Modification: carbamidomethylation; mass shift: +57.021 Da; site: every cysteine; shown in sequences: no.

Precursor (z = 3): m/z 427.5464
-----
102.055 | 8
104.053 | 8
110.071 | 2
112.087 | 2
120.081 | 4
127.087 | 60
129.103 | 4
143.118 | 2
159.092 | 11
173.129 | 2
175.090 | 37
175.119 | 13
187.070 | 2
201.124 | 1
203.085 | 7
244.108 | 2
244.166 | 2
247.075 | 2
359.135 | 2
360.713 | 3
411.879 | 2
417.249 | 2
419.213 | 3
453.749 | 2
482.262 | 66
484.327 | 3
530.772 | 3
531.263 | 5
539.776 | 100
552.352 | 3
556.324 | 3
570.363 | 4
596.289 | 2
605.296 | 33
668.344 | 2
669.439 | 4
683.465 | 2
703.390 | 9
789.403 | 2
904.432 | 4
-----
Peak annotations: E immonium (102.055), M immonium (104.053), R-NH3 immonium (112.087), F immonium (120.081), W immonium (159.092), a2 (175.090), y1 (175.119), b2 (203.085), int(GW) (244.108), int(MD) (247.075), int(DGW) (359.135), y5++ (360.713), y3 (417.249), y6++ (453.749), y7++ (482.262), y8-H2O++ (530.772), y8-NH3++ (531.263), y8++ (539.776), y4-NH3 (556.324), y9-H2O++ (596.289), y9++ (605.296), y5-NH3 (703.390)
Assignment: AMDGWFRLER
Reliability: very strong
Could also be: none found
Monoisotopic mass: 1279.6132 Da | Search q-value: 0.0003 | Precursor neutral mass: 1279.617 Da | Cleavage: one end was not made by the enzyme

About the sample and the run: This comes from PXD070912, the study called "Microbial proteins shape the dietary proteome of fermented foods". Sample conditions: material: tempeh; extract: SDS lysate, S-Trap tryptic peptides. The peptides result from digestion with trypsin. The instrument was Orbitrap Exploris 480, and the fragmentation method was HCD.